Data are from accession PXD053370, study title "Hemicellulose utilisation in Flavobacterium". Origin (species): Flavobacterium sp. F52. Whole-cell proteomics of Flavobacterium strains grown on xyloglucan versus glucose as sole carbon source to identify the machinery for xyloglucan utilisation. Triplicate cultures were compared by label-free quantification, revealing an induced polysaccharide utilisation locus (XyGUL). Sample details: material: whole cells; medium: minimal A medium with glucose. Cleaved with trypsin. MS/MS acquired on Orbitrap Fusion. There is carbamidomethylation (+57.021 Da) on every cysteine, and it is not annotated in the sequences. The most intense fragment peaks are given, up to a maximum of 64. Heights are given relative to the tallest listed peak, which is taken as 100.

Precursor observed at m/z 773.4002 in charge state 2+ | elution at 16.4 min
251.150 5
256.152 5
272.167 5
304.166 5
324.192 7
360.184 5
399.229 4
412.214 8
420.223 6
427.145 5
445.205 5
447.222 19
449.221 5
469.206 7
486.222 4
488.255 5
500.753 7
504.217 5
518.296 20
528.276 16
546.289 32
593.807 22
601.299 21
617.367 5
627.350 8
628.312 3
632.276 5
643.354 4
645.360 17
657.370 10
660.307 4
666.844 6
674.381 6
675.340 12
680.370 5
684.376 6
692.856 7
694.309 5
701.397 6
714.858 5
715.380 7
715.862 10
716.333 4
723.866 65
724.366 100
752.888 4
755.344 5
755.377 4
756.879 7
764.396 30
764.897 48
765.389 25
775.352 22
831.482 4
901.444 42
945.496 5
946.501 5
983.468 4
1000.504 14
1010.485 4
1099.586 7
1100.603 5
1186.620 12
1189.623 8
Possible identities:
- VPYSVVKGDNNTPR - 0.99
Modified residues: none | Calculated mass: 1544.7947 Da | Precursor mass error: -5.7 ppm | Matched intensity: 69% | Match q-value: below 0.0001 | Neutral mass: 1544.786 Da
Annotation: 724.37 y13²⁺ M+1 | 723.87 y13²⁺ | 764.90 prec-NH3²⁺ | 901.44 y8 | 546.29 b5 | 764.40 prec-H2O²⁺ | 593.81 y11²⁺ | 601.30 y5 | 518.30 a5 | 447.22 b4 | 645.36 b6 | 528.28 b5-H2O | 1000.50 y9 | 1186.62 y11 | 675.34 y12²⁺ | 627.35 b6-H2O | 1099.59 y10 | 500.75 y9²⁺ | 674.38 PYSVVK internal | 714.86 y13-H2O²⁺ | 755.34 y7-H2O | 946.50 b9 M+1 | 272.17 y2 | 360.18 b3 | 945.50 b9 | 716.33 y6 | 983.47 y9-NH3